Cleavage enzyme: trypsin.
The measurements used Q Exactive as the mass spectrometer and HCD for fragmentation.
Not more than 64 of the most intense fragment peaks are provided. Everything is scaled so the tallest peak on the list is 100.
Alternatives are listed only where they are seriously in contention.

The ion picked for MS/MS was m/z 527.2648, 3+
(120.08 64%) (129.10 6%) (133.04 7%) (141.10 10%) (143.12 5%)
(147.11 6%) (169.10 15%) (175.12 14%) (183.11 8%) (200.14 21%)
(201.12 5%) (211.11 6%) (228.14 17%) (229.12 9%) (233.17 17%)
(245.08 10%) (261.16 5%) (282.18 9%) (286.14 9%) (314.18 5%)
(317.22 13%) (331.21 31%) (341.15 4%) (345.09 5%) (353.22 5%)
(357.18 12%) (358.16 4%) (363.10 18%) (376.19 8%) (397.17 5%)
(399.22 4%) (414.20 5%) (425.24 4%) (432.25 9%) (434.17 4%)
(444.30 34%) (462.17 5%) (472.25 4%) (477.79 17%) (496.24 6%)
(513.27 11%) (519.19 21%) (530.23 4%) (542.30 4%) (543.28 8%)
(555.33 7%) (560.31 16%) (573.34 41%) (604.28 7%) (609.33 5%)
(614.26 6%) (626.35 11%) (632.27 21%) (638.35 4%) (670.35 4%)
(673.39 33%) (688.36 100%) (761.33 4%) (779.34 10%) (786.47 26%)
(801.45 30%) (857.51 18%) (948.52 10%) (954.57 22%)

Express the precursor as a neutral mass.
M = (m/z − 1.00728) × 3 = 1578.773 Da.

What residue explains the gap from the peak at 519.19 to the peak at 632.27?
Peak-to-peak difference 113.08; matches leucine or isoleucine (L/I), residue mass 113.08.

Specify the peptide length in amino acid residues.
14 residues long.

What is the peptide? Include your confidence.
C[Carbamidomethyl]SDVGIFIDELGVR
Confidence: 0.99

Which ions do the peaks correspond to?
120.08 [Imm-F] | 133.04 [a1] | 175.12 [y1] | 201.12 [int(ID-CO)] | 229.12 [int(ID)] | 233.17 [int(IF-CO)] | 245.08 [int(DE)] | 261.16 [int(IF)] | 314.18 [y3-NH3] | 331.21 [y3] | 345.09 [b3-H2O] | 358.16 [int(IDE)] | 363.10 [b3] | 376.19 [int(FID)] | 399.22 [int(ELGV)] | 434.17 [a4] | 444.30 [y4] | 462.17 [b4] | 519.19 [b5] | 555.33 [y5-H2O] | 573.34 [y5] | 604.28 [a6] | 614.26 [b6-H2O] | 632.27 [b6] | 670.35 [y6-H2O] | 688.36 [y6] | 761.33 [b7-H2O] | 779.34 [b7] | 801.45 [y7] | 948.52 [y8]
Apparently also in the isolation window: NLEVGIPALLQDGIK, 3+, precursor 527.31. Ions: 147.11 [y1] | 228.14 [b2] | 317.22 [y3] | 357.18 [b3] | 432.25 [y4] | 513.27 [b5] | 560.31 [y5] | 626.35 [b6] | 673.39 [y6] | 786.47 [y7] | 857.51 [y8] | 954.57 [y9]